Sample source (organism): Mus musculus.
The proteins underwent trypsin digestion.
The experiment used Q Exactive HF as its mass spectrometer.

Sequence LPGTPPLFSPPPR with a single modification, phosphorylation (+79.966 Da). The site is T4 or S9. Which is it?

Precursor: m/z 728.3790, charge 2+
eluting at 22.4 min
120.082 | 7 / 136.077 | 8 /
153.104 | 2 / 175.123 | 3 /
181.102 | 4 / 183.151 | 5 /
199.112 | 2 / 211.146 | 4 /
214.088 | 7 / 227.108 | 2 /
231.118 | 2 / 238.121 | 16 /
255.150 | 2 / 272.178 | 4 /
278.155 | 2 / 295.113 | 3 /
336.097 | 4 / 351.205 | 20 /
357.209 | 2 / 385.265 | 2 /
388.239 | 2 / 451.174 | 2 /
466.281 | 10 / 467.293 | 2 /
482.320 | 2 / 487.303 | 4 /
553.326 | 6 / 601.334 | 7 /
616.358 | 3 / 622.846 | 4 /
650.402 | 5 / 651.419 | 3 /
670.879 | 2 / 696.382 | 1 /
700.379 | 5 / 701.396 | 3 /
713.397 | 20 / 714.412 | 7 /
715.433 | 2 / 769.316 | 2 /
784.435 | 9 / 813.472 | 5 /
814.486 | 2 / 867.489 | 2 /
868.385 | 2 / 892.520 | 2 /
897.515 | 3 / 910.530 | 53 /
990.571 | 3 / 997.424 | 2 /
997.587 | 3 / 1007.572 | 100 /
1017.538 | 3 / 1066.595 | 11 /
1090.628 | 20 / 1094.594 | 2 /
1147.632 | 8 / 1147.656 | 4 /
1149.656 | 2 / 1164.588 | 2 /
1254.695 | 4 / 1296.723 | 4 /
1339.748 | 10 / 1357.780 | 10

Result: site T4, LPGT(+79.97)PPLFSPPPR. Looking at y6 at 700.379, y8 at 910.530 and y9 at 1007.572, the match is with T4, not with S9.

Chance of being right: 99%
Peak assignments: 175.123 y1, 272.178 y2, 466.281 y4, 700.379 y6, 813.472 y7, 910.530 y8, 1007.572 y9, 211.146 b2, 255.150 y2-NH3, 892.520 y8-H2O, 1090.628 y10-H3PO4, 1147.632 y11-H3PO4, 622.846 y12-H3PO4++, 351.205 b4-H3PO4, 183.151 a2, 336.097 PGT(+79.97) internal, 120.082 imm(F)